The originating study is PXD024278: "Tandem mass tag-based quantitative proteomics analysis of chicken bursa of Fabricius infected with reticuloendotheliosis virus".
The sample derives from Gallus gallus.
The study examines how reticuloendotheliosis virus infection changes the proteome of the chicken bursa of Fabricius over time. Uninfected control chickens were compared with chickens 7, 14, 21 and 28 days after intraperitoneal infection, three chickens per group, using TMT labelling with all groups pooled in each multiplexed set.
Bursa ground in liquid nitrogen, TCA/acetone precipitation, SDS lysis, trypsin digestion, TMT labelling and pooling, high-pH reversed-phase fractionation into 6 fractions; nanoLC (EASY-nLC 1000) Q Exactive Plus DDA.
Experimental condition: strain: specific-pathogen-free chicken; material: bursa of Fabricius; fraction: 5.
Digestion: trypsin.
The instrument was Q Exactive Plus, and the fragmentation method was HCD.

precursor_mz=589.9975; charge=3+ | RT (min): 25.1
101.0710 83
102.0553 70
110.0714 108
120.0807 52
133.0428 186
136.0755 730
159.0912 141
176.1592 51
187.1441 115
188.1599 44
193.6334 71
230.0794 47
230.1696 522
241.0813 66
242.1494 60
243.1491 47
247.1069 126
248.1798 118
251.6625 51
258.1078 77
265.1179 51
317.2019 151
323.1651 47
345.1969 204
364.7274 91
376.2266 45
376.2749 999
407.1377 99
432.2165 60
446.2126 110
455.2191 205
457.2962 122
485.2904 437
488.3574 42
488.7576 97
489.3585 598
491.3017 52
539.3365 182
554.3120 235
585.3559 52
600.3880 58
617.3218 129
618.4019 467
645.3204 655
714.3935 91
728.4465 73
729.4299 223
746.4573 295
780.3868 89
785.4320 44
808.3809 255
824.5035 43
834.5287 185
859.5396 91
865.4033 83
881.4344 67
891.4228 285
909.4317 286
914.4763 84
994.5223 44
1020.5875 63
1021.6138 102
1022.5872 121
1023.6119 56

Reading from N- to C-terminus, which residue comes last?
K, that is, lysine.

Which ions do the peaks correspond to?
376.2749: y1; 489.3585: y2; 618.4019: y3; 746.4573: y4; 859.5396: y5; 317.2019: b1; 485.2904: b3; 645.3204: b4; 808.3809: b5; 909.4317: b6; 600.3880: y3-18; 728.4465: y4-18; 729.4299: y4-17; 364.7274: y4-18(2+); 891.4228: b6-18; 457.2962: a3; 617.3218: a4; 780.3868: a5; 881.4344: a6; 242.1494: int. LQ; 247.1069: int. YT-18; 258.1078: int. QE; 265.1179: int. YT; 101.0710: imm(Q); 102.0553: imm(E); 133.0428: imm(C(cam)); 136.0755: imm(Y); 230.1696: cleaved tag

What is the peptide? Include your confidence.
[TMT6plex]-SPAC[Carbamidomethyl]YTLQELK[TMT6plex] (near certain)
Further peaks fit a co-eluting peptide: [TMT6plex]-NLQEAEEWYK[TMT6plex] (3+), giving 539.3365: y2; 585.3559: b3; 714.3935: b4; 785.4320: b5; 914.4763: b6